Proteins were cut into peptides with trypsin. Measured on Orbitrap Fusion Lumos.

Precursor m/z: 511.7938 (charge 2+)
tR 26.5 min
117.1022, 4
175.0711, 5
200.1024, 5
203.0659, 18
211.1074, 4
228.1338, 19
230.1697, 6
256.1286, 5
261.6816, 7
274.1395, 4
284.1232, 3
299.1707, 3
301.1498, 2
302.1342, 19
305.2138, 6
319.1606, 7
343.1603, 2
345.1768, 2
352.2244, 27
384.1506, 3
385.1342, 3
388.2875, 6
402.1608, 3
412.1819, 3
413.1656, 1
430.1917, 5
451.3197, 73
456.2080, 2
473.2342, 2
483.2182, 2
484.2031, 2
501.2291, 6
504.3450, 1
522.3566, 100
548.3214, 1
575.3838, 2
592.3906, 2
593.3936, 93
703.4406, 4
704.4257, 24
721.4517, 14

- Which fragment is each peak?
  175.0711 [a(2)] | 200.1024 [int. QA] | 203.0659 [b(2)] | 228.1338 [int. VQ] | 274.1395 [a(3)] | 284.1232 [b(3)-H2O] | 299.1707 [int. VQA] | 302.1342 [b(3)] | 305.2138 [intact tag] | 343.1603 [int. DVQ] | 412.1819 [b(4)-H2O] | 413.1656 [b(4)-NH3] | 430.1917 [b(4)] | 451.3197 [y(1)] | 473.2342 [a(5)] | 483.2182 [b(5)-H2O] | 484.2031 [b(5)-NH3] | 501.2291 [b(5)] | 504.3450 [y(2)-H2O] | 522.3566 [y(2)] | 575.3838 [y(3)-H2O] | 593.3936 [y(3)] | 703.4406 [y(4)-H2O] | 704.4257 [y(4)-NH3] | 721.4517 [y(4)]

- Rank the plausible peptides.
  SDVQAAK(+304.21) [0.99]

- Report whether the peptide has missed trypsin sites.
  No missed sites.